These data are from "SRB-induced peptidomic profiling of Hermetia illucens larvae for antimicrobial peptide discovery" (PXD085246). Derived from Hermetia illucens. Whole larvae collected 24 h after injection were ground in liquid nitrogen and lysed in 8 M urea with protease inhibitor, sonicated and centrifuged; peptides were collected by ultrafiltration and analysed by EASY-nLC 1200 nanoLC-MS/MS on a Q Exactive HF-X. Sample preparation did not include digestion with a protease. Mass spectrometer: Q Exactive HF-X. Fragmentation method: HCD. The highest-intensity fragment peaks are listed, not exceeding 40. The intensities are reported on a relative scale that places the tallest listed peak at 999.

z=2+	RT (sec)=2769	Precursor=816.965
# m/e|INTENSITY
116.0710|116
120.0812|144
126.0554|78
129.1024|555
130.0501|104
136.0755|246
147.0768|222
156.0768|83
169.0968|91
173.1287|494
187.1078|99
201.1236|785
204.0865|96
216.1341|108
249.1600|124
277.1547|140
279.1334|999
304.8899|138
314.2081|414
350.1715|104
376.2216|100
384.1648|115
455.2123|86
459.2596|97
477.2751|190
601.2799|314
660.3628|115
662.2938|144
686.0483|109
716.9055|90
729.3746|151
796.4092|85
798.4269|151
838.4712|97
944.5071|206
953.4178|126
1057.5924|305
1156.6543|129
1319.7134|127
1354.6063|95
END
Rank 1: TVIYVLSKKPEDLQ
P(correct): 99%
Molecular formula: C75H125N17O23; Calculated monoisotopic mass: 1631.9134 Da; Intensity explained: 57%; Bond coverage: 8 of 13; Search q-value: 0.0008; Measured neutral mass: 1631.915 Da
Matched peaks: 130.0501 = y1-NH3+, 136.0755 = Imm-Y, 147.0768 = y1+, 173.1287 = a2+, 201.1236 = b2+, 216.1341 = internal SK, 249.1600 = internal IY-CO, 277.1547 = internal IY, 314.2081 = b3+, 376.2216 = internal VIY, 455.2123 = internal PEDL, 459.2596 = b4-H2O+, 477.2751 = b4+, 601.2799 = y5+, 660.3628 = y11++, 716.9055 = y12++, 729.3746 = y6+, 944.5071 = y8+, 1057.5924 = y9+, 1156.6543 = y10+, 1319.7134 = y11+